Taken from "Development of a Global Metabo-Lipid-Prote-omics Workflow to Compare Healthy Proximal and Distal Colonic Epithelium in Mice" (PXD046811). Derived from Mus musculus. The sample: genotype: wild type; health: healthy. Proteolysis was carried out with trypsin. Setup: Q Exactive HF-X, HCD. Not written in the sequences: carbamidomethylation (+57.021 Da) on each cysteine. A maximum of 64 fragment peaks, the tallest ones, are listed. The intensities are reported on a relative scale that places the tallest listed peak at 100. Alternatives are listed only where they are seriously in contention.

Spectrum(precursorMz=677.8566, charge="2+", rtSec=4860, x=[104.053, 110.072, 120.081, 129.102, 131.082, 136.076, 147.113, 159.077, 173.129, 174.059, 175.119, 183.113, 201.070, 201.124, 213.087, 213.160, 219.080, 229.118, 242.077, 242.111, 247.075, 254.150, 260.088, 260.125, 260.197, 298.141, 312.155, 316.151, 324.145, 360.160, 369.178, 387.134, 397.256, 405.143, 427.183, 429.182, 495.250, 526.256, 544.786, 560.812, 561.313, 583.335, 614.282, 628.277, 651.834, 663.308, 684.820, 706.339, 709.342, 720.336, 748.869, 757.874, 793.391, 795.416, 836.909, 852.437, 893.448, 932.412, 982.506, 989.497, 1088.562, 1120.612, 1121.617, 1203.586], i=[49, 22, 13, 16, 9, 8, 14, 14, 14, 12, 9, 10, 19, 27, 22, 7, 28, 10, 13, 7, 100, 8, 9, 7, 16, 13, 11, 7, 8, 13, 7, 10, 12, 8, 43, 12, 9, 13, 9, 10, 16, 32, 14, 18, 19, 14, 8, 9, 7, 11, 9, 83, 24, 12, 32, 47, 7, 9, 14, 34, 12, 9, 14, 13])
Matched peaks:
147.113 y1 +K
982.506 y8
159.077 b2 +TG
260.125 b3 +T
129.102 y1-H2O
242.111 b3-H2O
131.082 a2
104.053 imm(M)
120.081 imm(F)
Match: TGTLTQNIMTFK (90%)
Modifications: none | Monoisotopic mass: 1353.6962 Da | Explained intensity: 13% | Bond coverage: 4 of 11